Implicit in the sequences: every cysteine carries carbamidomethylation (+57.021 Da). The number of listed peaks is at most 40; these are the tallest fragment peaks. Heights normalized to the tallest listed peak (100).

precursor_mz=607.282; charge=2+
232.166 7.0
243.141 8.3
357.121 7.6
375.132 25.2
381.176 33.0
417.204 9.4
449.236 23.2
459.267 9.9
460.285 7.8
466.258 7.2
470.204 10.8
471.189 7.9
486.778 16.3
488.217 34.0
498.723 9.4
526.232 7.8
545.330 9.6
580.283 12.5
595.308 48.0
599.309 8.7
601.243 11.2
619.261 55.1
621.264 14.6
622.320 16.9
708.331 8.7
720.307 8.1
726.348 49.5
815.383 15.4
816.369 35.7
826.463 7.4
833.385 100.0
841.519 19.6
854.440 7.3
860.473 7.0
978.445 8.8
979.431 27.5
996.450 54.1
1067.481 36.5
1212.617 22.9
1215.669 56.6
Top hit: ENMLMK[+86.0368]YAQ (0.90)
Mods: hydroxyisobutyrylation on K6
Theoretical neutral mass: 1212.5519 Da
Matched intensity: 71%
Bonds covered: 6 of 8
Measured neutral mass: 1212.549 Da
Order not fixed by the main ion series: E1-M3
Peaks accounted for:
| m/z | ion |
|---|---|
| 357.121 | b3-H2O+ |
| 375.132 | b3+ |
| 381.176 | y3+ |
| 417.204 | b6++ |
| 449.236 | internal K[+86.0368]YA |
| 470.204 | b4-H2O+ |
| 471.189 | b4-NH3+ |
| 488.217 | b4+ |
| 498.723 | b7++ |
| 580.283 | internal MK[+86.0368]YA |
| 595.308 | y4+ |
| 601.243 | b5-H2O+ |
| 619.261 | b5+ |
| 726.348 | y5+ |
| 815.383 | b6-H2O+ |
| 816.369 | b6-NH3+ |
| 833.385 | b6+ |
| 978.445 | b7-H2O+ |
| 979.431 | b7-NH3+ |
| 996.450 | b7+ |
| 1067.481 | b8+ |

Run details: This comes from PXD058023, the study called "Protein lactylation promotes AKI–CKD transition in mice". Source species: Mus musculus. Recorded for this sample: material: kidney. Protease: trypsin. MS used: timsTOF Pro. Processing: isotope clusters collapsed and converted to charge 1; other peaks left as measured.